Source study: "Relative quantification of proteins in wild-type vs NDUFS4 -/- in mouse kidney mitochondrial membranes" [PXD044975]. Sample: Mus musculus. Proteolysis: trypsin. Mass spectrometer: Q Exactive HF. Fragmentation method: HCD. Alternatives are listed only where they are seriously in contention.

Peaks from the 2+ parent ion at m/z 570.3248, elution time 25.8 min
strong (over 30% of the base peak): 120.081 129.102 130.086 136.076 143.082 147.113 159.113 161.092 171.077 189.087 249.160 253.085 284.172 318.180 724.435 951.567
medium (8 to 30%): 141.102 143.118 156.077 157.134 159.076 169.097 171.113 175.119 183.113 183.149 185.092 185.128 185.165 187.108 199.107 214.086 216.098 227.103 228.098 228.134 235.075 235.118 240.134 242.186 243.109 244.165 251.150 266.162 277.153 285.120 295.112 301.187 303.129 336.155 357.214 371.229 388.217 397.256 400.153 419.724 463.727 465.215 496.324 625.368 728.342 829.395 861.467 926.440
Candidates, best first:
1. STGGIVEVLHK, 0.99
Calculated mass: 1138.6346 Da | Cleavages seen: 8 of 10 | Organism: Mus musculus | Peptide ends: one end was not made by the enzyme | Stretches of unproven order: S1-T2
Fragment annotation: 129.102 [y1-H2O], 130.086 [y1-NH3], 147.113 [y1], 161.092 [a2], 171.077 [b2-H2O], 189.087 [b2], 216.098 [int. TGG], 228.098 [b3-H2O], 228.134 [int. GGI], 266.162 [y2-H2O], 284.172 [y2], 285.120 [b4-H2O], 303.129 [b4], 397.256 [y3], 496.324 [y4], 625.368 [y5], 724.435 [y6], 951.567 [y9]